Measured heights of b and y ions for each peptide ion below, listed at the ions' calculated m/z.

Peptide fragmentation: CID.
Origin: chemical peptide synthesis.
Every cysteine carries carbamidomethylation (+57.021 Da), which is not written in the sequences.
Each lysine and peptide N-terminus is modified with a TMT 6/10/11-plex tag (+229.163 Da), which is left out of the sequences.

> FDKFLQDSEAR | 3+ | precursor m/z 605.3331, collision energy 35
175.12  2.0% = y1
246.16  34.0% = y2
377.24  2.0% = b1
425.27  5.0% = b3(2+)
462.23  33.0% = y4
492.27  20.0% = b2
498.80  9.0% = b4(2+)
555.34  13.0% = b5(2+)
577.26  3.0% = y5
619.37  6.0% = b6(2+)
661.87  26.0% = y9(2+)
676.88  97.0% = b7(2+)
705.32  3.0% = y6
719.38  4.0% = y10(2+)
720.40  9.0% = b8(2+)
784.92  100.0% = b9(2+)
818.40  3.0% = y7
820.44  19.0% = b10(2+)
965.47  2.0% = y8

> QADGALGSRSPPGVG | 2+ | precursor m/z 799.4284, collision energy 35
329.18  8.0% = y4
358.23  17.0% = b1
426.23  17.0% = y5
429.27  6.0% = b2
499.27  2.0% = y11(2+)
513.27  3.0% = y6
527.79  3.0% = y12(2+)
543.30  20.0% = b9(2+)
544.29  84.0% = b3
585.30  3.0% = y13(2+)
586.81  15.0% = b10(2+)
601.31  11.0% = b4
620.82  6.0% = y14(2+)
635.34  9.0% = b11(2+)
669.37  5.0% = y7
672.35  17.0% = b5
683.87  6.0% = b12(2+)
712.38  34.0% = b13(2+)
756.40  13.0% = y8
761.91  76.0% = b14(2+)
813.42  11.0% = y9
842.46  7.0% = b7
926.51  10.0% = y10
929.49  3.0% = b8
997.54  6.0% = y11
1054.56  100.0% = y12
1085.59  6.0% = b9
1169.59  11.0% = y13
1172.62  8.0% = b10
1240.63  14.0% = y14
1269.67  3.0% = b11
1423.75  3.0% = b13

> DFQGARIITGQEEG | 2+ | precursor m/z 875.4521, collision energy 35
345.20  25.0% = b1
462.18  1.0% = y4
492.27  8.0% = b2
501.76  2.0% = y9(2+)
509.29  7.0% = b7(2+)
565.83  6.0% = b8(2+)
616.35  10.0% = b9(2+)
620.32  18.0% = b3
644.86  10.0% = b10(2+)
677.35  8.0% = b4
703.36  1.0% = y13(2+)
708.89  40.0% = b11(2+)
733.34  2.0% = y7
748.38  8.0% = b5
773.41  95.0% = b12(2+)
837.94  100.0% = b13(2+)
846.42  6.0% = y8
904.48  9.0% = b6
1002.52  6.0% = y9
1017.57  5.0% = b7
1073.56  5.0% = y10
1130.65  36.0% = b8
1231.70  5.0% = b9
1258.64  7.0% = y12
1288.72  4.0% = b10
1405.71  34.0% = y13
1416.78  4.0% = b11
1545.82  1.0% = b12

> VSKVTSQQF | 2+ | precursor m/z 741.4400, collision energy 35
294.14  3.0% = y2
329.24  11.0% = b1
416.27  5.0% = b2
422.20  2.0% = y3
436.80  14.0% = b4(2+)
487.33  20.0% = b5(2+)
509.24  4.0% = y4
530.84  15.0% = b6(2+)
577.32  3.0% = y8(2+)
594.87  63.0% = b7(2+)
610.28  7.0% = y5
658.90  100.0% = b8(2+)
709.35  26.0% = y6
773.53  11.0% = b3
872.60  13.0% = b4
973.64  9.0% = b5
1060.68  7.0% = b6
1066.61  5.0% = y7
1153.64  23.0% = y8
1188.74  10.0% = b7

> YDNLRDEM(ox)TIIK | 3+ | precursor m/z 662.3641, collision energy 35
376.28  50.0% = y1
489.36  75.0% = y2
503.76  75.0% = b6(2+)
508.26  100.0% = b2
568.28  100.0% = b7(2+)
602.44  50.0% = y3
703.49  25.0% = y4
739.42  100.0% = y10(2+)
805.41  25.0% = b11(2+)

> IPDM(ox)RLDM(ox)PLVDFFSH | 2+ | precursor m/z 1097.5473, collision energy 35
343.25  23.1% = b1
390.18  2.6% = y3
440.31  2.6% = b2
537.25  37.2% = y4
555.33  100.0% = b3
652.27  19.2% = y5
668.82  2.6% = y11(2+)
722.38  5.1% = b10(2+)
746.87  2.6% = y12(2+)
751.34  9.0% = y6
771.91  2.6% = b11(2+)
820.38  16.7% = y13(2+)
829.43  41.0% = b12(2+)
858.47  5.1% = b5
864.43  7.7% = y7
877.90  3.8% = y14(2+)
902.96  6.4% = b13(2+)
926.42  39.7% = y15(2+)
961.48  41.0% = y8
971.55  14.1% = b6
976.50  52.6% = b14(2+)
1020.01  47.4% = b15(2+)
1086.58  34.6% = b7
1108.51  24.4% = y9
1223.54  3.8% = y10
1233.62  19.2% = b8
1330.67  1.3% = b9
1336.62  3.8% = y11
1443.75  5.1% = b10
1542.82  12.8% = b11
1639.76  32.1% = y13
1657.85  26.9% = b12
1754.79  3.8% = y14
1804.92  1.3% = b13
1851.84  20.5% = y15
1951.99  5.1% = b14